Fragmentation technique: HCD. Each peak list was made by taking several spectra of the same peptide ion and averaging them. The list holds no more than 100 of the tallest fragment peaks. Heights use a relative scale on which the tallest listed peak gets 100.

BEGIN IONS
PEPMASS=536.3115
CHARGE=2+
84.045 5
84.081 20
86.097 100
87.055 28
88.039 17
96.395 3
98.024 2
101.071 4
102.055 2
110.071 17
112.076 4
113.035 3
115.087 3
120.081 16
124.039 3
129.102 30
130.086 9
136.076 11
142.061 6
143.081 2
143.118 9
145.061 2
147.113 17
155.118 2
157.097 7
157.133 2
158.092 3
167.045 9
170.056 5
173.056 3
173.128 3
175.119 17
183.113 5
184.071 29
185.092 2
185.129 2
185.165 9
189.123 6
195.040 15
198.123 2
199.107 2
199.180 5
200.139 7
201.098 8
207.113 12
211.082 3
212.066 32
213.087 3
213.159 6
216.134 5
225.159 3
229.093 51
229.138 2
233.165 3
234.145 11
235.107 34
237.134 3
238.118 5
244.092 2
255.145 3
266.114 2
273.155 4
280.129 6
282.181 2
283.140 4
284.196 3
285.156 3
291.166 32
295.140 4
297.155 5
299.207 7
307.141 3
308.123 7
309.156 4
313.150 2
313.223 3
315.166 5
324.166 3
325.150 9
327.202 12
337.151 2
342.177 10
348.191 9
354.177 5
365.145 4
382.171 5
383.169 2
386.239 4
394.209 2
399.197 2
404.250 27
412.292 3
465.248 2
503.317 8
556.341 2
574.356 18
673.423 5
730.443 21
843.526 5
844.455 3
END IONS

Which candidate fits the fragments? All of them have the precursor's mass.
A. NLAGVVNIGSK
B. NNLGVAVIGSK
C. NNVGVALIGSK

NNLGVAVIGSK, choice B. Compare the matched b and y ions: 4 for A, 12 for B and 6 for C.

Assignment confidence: 0.99
Peak assignments: 86.097 -> Imm-L/I, 229.093 -> b2, 212.066 -> b2-NH3, 291.166 -> y3, 129.102 -> y1-H2O, 87.055 -> a1, 404.250 -> y4, 730.443 -> y8, 84.081 -> Imm-K-NH3, 574.356 -> y6, 147.113 -> y1, 327.202 -> int. GVAV, 234.145 -> y2, 342.177 -> b3, 130.086 -> y1-NH3, 185.165 -> int. VI-CO, 325.150 -> b3-NH3, 201.098 -> a2, 503.317 -> y5, 157.097 -> int. GV, 213.159 -> int. VI, 382.171 -> b4-NH3, 216.134 -> y2-H2O, 843.526 -> y9, 673.423 -> y7, 273.155 -> y3-H2O, 386.239 -> y4-H2O, 284.196 -> int. AVI, 324.166 -> b3-H2O, 211.082 -> b2-H2O, 285.156 -> int. NLG, 145.061 -> int. GS, 399.197 -> b4, 383.169 -> b4-NH3 isotope, 556.341 -> y6-H2O